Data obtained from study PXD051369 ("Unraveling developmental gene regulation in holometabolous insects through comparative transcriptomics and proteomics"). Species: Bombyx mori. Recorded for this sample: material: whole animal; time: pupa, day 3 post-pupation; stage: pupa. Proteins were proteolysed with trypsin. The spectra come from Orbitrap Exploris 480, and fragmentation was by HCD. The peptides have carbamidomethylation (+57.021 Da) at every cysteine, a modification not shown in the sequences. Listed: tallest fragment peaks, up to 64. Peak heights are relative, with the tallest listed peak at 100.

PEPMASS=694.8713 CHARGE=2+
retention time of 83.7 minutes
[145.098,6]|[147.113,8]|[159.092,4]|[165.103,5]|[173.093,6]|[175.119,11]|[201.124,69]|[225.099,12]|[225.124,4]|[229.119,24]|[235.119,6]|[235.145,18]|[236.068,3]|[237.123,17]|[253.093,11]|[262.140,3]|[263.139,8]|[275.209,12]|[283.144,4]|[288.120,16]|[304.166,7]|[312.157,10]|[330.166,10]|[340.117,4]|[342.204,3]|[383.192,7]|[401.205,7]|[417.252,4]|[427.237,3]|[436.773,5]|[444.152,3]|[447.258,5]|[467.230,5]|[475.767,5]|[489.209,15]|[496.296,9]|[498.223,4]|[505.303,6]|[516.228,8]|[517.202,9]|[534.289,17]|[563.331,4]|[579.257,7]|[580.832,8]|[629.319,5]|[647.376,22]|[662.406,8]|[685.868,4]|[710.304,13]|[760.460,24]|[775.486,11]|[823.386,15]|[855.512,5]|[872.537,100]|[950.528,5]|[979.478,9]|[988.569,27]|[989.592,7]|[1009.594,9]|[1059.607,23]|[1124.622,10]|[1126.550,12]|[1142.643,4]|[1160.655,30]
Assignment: TYDHPLVQLFR (confidence 0.99)
PTMs: none; Elemental formula: C65H97N17O17; Calculated mass: 1387.7248 Da; Error: +2.3 ppm; Matched intensity: 28%; Backbone bonds with an ion: 7 of 10; Protein: Hypoxia up-regulated protein 1 (101746297, A0A1L6UW57); Protein positions: 101-111; Protein's organism: Bombyx mori; Neutral mass: 1387.728 Da
Labelled peaks: {"y1": 175.119, "a2": 237.123, "y7++": 436.773, "a4": 489.209, "y8++": 505.303, "b4": 517.202, "y4": 563.331, "y5": 662.406, "parent-H2O++": 685.868, "y6": 775.486, "y7-NH3": 855.512, "y7": 872.537, "y8": 1009.594, "y9": 1124.622}